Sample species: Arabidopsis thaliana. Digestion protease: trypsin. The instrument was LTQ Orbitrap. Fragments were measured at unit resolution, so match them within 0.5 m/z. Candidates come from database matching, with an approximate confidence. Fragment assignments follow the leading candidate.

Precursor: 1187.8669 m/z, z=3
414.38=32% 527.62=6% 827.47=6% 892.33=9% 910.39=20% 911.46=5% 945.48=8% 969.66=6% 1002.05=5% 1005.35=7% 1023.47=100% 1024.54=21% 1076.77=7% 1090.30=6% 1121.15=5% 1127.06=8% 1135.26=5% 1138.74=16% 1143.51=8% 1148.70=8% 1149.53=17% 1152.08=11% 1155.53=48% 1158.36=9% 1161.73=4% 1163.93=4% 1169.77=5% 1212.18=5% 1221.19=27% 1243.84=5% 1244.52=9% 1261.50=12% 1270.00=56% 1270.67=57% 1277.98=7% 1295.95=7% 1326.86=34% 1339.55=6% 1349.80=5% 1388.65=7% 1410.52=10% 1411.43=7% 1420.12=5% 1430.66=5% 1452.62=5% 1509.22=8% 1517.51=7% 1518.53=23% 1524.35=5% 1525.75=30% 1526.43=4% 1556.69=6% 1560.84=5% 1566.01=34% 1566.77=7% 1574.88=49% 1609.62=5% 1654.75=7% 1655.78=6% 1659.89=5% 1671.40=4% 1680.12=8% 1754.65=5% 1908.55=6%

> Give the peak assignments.
ion	m/z
y4+	414.38
y8+	827.47
y13+	1410.52
y15+	1654.75
y23++	1270.00
y24++	1326.86
b9+	910.39
b10+	1023.47
b13+	1349.80
b20++	1076.77
b28++	1518.53
b29++	1574.88
y15-H3PO4+	1556.69
y21-H2O++	1148.70
y23-H3PO4++	1221.19
y24-H3PO4++	1277.98
b9-H2O+	892.33
b18-H2O++	945.48
b28-H2O++	1509.22
b29-H3PO4++	1525.75
b15+ or b29-H2O++	1566.01
precursor-H3PO4+++	1155.53
b9+ 13C	911.46
b10+ 13C	1024.54
y13+ 13C	1411.43

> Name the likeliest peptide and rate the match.
LESHADASVIPQTSENEVMIDGES[+79.9663]DGNEIPLGK [95%]

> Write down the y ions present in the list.
y4, y8, y13, y15, y23 and y24.